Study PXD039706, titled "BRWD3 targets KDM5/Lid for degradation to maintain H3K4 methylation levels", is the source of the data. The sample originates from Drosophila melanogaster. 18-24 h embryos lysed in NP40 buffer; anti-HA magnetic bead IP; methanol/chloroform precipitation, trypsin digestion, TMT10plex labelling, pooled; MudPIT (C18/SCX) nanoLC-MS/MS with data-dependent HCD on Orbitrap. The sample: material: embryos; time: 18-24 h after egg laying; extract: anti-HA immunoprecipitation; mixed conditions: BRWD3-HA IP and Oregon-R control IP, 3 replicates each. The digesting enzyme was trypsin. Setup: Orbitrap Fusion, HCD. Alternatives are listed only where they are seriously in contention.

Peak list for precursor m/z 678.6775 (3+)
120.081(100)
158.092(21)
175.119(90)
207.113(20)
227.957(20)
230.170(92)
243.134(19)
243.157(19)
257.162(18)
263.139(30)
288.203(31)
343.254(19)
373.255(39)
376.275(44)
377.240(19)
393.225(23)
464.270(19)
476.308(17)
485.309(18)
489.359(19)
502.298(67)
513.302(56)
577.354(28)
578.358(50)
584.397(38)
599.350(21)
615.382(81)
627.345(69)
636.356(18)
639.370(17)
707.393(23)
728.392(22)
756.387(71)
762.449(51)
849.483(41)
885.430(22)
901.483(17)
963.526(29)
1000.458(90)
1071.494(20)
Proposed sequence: (+229.16)-PWNEEDANSFLEVVR (confident, 99%)
Mods: a TMT 6/10/11-plex tag on the N-terminus | Elemental formula: C88[13C]4H137N22[15N]O29 | Precursor mass error: +2.4 ppm | Explained intensity: 69% | Bond coverage: 12 of 14 | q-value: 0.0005 | Neutral mass: 2033.011 Da | Stretches of unproven order: P1-W2
Fragment ions:
120.081(100) (imm F)
158.092(21) (y1-NH3+)
175.119(90) (y1+)
207.113(20) (?)
227.957(20) (?)
230.170(92) (tag ion)
243.134(19) (int(LE))
243.157(19) (?)
257.162(18) (y2-NH3+)
263.139(30) (?)
288.203(31) (?)
343.254(19) (?)
373.255(39) (y3+)
376.275(44) (?)
377.240(19) (?)
393.225(23) (?)
464.270(19) (?)
476.308(17) (?)
485.309(18) (a2+)
489.359(19) (?)
502.298(67) (y4+)
513.302(56) (b2+)
577.354(28) (?)
578.358(50) (?)
584.397(38) (?)
599.350(21) (a3+)
615.382(81) (y5+)
627.345(69) (b3+)
636.356(18) (?)
639.370(17) (?)
707.393(23) (?)
728.392(22) (a4+)
756.387(71) (b4+)
762.449(51) (y6+)
849.483(41) (y7+)
885.430(22) (b5+)
901.483(17) (?)
963.526(29) (y8+)
1000.458(90) (b6+)
1071.494(20) (b7+)